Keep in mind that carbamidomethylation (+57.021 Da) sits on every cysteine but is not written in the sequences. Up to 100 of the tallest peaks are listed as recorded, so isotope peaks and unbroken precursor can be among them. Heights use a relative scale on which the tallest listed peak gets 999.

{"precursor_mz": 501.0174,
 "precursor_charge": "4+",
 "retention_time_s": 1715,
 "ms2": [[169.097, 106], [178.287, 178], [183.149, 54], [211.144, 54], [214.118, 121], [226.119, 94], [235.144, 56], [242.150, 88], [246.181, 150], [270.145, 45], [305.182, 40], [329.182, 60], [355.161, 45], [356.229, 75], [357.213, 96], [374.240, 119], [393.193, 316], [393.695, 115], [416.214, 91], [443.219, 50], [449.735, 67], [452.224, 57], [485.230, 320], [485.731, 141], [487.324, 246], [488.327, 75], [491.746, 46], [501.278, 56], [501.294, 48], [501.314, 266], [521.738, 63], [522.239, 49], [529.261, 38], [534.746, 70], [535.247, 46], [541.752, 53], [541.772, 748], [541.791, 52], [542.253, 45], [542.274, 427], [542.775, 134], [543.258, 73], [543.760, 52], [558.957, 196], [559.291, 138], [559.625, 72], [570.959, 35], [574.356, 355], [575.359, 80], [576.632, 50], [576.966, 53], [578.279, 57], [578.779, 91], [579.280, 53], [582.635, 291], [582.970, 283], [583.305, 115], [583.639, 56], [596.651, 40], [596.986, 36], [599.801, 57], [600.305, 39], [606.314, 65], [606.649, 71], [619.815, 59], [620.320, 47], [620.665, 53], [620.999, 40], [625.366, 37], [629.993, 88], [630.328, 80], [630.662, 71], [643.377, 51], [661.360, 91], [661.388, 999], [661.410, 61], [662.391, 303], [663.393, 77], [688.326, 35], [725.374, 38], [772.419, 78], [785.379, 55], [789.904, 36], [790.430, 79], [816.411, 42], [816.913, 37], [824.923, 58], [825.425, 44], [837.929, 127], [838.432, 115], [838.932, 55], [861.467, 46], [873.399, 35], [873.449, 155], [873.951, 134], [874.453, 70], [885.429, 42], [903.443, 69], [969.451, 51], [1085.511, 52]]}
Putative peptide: TFHIGGAASRAAAESSIQVK, probability 90%
Modified residues: none
Precursor error: -1.7 ppm
Share of listed intensity explained: 29%
Source protein: DNA-directed RNA polymerase subunit beta' (rpoC, P0A8T8)
Protein positions: 934-953
Organism: Escherichia coli
Order not shown by the fragments: T1-A12, V19-K20
Peaks accounted for: y6 = 661.39; y5 = 574.36; y6 13C = 662.39; y4 = 487.32; y2 = 246.18; int AAA = 214.12; y3 = 374.24; y3-NH3 = 357.21; int SSIQ = 416.21; y5 13C = 575.36; y7 = 790.43; y7-H2O = 772.42; y6 13C2 = 663.39; y4 13C = 488.33; y3-H2O = 356.23; b13++ = 606.31; int SIQ = 329.18; y6-H2O = 643.38; y8 = 861.47

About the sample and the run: Organism of origin: Escherichia coli. The digesting enzyme was trypsin. These spectra were measured on Orbitrap Fusion Lumos.